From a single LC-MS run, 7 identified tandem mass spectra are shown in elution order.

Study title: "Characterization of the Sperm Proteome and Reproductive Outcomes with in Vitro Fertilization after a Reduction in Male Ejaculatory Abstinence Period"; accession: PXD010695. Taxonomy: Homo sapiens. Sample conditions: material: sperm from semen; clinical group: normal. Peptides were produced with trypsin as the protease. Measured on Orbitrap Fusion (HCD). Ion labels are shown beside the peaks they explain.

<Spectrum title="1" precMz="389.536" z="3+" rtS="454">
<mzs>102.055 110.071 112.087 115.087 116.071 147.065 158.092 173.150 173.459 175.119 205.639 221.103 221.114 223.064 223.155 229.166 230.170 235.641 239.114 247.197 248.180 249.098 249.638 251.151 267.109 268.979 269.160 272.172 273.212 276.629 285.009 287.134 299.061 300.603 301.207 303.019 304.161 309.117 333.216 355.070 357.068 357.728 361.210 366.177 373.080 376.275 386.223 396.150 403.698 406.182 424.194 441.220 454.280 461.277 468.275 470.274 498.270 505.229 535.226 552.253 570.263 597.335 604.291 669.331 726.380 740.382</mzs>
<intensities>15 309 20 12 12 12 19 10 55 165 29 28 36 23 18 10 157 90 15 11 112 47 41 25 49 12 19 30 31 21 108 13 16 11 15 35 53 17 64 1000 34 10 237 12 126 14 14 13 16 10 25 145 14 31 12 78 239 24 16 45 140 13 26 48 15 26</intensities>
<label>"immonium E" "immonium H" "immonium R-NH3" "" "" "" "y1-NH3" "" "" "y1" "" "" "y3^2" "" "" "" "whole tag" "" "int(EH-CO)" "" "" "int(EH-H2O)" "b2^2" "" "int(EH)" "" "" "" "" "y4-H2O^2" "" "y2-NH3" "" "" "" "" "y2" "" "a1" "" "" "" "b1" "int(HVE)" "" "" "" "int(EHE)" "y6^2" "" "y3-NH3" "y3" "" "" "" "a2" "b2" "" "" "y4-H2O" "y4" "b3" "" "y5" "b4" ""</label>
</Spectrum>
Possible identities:
* (tmt)-MHVEHER (0.99)

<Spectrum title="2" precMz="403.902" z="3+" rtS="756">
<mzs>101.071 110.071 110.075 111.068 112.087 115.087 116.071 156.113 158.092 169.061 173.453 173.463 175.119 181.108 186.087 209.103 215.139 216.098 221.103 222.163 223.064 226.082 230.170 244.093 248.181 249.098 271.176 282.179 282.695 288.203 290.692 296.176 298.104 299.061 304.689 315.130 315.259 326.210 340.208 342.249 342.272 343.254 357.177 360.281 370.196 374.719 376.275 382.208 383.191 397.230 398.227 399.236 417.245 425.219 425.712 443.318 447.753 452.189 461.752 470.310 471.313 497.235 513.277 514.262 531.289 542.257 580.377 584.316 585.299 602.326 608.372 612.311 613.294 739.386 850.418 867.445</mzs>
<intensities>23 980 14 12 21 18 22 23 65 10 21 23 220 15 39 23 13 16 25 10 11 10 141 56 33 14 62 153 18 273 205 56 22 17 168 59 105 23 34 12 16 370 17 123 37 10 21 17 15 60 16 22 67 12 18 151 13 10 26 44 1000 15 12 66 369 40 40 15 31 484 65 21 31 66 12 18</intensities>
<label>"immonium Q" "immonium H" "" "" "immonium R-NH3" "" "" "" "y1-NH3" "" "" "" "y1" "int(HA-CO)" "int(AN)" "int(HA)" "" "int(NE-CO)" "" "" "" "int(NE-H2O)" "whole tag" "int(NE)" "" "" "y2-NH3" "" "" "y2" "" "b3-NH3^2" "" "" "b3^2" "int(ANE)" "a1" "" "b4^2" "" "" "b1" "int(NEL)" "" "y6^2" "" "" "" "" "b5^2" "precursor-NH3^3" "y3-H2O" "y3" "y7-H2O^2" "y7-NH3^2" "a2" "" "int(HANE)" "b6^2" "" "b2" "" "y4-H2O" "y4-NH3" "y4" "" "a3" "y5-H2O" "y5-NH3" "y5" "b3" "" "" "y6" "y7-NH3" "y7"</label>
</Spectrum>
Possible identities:
* (tmt)-LQHANELR (0.99)

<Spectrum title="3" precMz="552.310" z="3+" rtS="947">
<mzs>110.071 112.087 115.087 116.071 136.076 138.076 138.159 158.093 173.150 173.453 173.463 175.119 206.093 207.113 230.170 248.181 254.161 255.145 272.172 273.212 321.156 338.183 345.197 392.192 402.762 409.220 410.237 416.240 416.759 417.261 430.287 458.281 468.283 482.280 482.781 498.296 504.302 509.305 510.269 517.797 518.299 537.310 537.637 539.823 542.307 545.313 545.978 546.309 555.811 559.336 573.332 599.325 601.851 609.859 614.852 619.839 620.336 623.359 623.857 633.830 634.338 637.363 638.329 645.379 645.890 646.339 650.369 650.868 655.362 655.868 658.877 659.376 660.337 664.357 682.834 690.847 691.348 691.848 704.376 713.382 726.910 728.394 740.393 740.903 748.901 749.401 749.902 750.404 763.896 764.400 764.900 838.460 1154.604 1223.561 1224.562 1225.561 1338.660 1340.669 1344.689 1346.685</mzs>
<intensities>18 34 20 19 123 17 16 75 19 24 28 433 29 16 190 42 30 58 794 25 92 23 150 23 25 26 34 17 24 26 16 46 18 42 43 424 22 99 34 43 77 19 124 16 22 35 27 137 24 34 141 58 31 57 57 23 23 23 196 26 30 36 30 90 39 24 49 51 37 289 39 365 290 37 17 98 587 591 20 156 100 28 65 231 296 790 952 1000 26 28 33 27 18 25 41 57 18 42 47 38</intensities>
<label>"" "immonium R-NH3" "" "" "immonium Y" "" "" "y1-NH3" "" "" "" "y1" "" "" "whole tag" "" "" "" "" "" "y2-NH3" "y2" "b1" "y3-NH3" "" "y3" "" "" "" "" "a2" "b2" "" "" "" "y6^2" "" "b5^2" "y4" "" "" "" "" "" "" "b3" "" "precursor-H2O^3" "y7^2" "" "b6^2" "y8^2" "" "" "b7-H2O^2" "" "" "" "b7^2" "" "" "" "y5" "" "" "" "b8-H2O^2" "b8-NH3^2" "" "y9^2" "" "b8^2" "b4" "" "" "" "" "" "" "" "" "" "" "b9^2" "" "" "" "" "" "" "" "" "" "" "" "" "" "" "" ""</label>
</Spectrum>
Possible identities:
* (tmt)-DLSDK(tmt)QTAYR (0.99)

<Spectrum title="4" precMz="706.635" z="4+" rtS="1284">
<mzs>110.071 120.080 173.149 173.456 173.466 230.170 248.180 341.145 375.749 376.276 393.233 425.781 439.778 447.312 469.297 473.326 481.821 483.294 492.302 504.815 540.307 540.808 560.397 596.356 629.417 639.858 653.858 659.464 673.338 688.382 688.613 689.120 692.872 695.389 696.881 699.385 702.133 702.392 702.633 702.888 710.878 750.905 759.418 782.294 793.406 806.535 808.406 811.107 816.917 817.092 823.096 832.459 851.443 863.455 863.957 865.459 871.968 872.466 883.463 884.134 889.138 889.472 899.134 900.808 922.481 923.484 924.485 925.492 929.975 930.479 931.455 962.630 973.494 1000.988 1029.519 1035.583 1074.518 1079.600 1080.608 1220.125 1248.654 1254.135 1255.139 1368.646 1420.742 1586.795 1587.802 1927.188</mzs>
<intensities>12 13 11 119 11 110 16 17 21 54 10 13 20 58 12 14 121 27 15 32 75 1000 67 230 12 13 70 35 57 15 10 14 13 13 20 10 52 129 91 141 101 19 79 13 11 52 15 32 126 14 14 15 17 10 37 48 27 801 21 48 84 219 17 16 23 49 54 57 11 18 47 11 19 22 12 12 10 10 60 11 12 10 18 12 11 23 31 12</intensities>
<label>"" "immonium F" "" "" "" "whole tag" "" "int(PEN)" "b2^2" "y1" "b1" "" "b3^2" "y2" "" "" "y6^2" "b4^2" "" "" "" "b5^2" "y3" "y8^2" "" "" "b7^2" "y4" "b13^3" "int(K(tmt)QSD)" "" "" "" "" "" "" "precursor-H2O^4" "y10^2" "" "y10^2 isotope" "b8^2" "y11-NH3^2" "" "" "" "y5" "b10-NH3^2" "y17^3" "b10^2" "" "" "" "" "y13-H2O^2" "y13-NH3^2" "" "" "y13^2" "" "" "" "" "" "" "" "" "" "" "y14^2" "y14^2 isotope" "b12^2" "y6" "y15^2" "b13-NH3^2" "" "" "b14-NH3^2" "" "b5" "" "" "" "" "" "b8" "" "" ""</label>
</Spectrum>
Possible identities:
* (tmt)-YK(tmt)QSDPENPDNDRFVLAK(tmt) (0.99)

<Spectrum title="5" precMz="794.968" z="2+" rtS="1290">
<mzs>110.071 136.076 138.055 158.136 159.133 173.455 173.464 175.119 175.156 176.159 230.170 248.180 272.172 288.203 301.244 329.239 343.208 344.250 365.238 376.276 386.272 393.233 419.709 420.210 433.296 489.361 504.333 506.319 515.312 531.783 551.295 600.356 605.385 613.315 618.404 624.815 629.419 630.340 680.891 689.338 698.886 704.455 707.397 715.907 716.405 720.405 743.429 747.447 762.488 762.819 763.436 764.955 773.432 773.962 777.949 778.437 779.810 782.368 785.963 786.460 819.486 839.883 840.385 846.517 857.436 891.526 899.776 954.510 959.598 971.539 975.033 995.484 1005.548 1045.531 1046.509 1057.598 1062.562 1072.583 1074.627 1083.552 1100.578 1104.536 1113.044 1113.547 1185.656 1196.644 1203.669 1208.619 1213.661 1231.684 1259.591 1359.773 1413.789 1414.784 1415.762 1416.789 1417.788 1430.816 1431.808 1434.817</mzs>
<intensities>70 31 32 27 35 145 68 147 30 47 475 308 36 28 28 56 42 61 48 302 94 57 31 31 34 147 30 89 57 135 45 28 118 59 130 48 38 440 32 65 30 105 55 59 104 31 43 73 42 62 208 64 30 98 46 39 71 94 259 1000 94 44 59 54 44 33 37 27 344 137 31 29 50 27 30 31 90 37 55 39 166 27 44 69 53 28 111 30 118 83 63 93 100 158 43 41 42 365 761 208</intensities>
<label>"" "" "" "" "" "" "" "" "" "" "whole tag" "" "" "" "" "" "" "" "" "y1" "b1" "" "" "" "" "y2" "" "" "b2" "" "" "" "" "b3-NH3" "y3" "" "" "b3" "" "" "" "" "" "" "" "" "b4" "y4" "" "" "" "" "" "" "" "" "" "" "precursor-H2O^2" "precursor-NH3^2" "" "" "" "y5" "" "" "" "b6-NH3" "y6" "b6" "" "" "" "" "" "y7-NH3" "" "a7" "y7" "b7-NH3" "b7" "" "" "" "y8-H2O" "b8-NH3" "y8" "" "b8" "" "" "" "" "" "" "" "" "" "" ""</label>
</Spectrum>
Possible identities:
* (tmt)-REDLVEEIK(tmt) (0.99)

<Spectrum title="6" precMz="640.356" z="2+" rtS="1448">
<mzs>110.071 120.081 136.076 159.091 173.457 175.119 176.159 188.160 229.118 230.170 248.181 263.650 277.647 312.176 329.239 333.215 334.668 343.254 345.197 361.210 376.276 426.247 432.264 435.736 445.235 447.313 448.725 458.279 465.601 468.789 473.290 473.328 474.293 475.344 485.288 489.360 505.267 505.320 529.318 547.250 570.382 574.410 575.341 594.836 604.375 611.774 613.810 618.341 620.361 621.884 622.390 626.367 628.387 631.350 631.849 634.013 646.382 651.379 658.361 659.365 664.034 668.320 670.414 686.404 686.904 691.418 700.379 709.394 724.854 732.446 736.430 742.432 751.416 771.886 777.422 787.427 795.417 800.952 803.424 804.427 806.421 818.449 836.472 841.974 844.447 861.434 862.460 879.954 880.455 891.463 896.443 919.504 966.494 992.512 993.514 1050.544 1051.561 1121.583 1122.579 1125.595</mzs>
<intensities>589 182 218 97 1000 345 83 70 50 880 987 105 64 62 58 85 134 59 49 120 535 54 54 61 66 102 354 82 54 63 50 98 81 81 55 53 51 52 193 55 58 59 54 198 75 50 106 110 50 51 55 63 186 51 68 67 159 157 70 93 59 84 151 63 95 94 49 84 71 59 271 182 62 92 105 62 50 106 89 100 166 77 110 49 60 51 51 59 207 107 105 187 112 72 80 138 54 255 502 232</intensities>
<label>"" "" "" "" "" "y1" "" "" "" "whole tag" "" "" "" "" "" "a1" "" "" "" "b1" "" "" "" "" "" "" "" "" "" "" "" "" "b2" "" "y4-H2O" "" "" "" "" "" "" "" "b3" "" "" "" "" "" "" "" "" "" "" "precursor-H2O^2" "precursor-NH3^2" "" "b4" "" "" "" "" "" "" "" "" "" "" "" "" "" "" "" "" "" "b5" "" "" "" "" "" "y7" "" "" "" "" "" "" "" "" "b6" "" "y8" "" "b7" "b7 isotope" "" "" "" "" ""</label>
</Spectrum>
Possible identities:
* (tmt)-MITAMNTIR (0.90)

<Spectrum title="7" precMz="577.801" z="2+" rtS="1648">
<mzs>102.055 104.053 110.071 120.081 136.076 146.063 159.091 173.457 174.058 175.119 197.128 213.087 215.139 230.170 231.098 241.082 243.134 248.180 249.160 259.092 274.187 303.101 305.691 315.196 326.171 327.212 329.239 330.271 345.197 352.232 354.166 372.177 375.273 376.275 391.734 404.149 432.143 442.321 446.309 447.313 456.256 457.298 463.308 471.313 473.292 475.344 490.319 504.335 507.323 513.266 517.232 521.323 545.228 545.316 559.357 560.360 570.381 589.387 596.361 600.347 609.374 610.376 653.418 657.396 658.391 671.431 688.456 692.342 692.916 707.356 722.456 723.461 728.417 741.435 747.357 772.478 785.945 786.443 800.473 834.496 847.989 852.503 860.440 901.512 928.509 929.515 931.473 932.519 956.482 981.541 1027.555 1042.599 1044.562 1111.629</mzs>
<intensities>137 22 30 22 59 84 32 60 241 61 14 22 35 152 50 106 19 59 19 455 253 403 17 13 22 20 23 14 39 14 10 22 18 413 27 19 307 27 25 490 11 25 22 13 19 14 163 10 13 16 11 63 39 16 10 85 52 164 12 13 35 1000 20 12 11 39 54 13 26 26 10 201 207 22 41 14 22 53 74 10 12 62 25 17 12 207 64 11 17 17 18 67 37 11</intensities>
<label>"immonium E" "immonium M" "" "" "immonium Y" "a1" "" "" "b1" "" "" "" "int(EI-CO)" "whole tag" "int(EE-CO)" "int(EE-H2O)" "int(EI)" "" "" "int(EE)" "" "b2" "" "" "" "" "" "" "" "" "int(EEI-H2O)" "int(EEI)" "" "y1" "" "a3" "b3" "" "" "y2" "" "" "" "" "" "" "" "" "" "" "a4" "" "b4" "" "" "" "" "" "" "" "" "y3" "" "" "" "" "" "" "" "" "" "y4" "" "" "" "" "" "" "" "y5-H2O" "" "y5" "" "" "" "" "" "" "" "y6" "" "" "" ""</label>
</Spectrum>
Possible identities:
* (ac)-MEEIYAK(tmt) (0.99)